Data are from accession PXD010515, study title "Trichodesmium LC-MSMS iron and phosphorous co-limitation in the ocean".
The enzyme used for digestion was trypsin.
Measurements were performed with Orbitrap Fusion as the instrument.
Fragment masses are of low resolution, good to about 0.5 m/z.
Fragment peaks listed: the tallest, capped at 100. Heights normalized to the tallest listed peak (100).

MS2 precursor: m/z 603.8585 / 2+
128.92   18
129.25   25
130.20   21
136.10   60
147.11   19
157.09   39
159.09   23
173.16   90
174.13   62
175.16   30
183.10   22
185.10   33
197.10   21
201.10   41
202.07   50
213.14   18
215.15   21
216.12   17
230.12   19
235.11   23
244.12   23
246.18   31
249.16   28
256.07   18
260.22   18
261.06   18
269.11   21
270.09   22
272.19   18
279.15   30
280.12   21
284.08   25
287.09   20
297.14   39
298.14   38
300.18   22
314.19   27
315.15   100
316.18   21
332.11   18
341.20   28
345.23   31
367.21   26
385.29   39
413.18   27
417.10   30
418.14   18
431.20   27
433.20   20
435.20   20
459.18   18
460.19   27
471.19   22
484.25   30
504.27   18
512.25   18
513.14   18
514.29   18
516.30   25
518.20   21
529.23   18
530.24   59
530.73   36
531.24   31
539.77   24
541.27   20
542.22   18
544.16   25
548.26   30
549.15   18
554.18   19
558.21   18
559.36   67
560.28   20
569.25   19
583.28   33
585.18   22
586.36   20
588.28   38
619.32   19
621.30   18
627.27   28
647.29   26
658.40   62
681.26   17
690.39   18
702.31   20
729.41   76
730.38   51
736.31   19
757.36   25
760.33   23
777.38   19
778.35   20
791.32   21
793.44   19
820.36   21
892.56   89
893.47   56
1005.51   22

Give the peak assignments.
Y immonium 136.10
y1 147.11
b2 202.07
y2 246.18
a3 287.09
b3-H2O 297.14
b3 315.15
y3 345.23
b4-H2O 460.19
y5 559.36
y5 M+1 560.28
y6 658.40
y7 729.41
y8 892.56
y8 M+1 893.47
y9 1005.51

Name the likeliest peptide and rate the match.
NSLYAVTIVVK
Estimated probability: 99%

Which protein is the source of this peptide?
ATP phosphoribosyltransferase (hisG, Q118Q1), residues 285 to 295.

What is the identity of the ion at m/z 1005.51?
m/z 1005.51 is labelled y9, which refers to the last 9 residues (LYAVTIVVK), charge 1+.

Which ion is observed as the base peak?
The m/z 315.15 peak is b3, meaning the first 3 residues (NSL), charge 1+.

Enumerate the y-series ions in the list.
y1, y2, y3, y5, y6, y7, y8 and y9.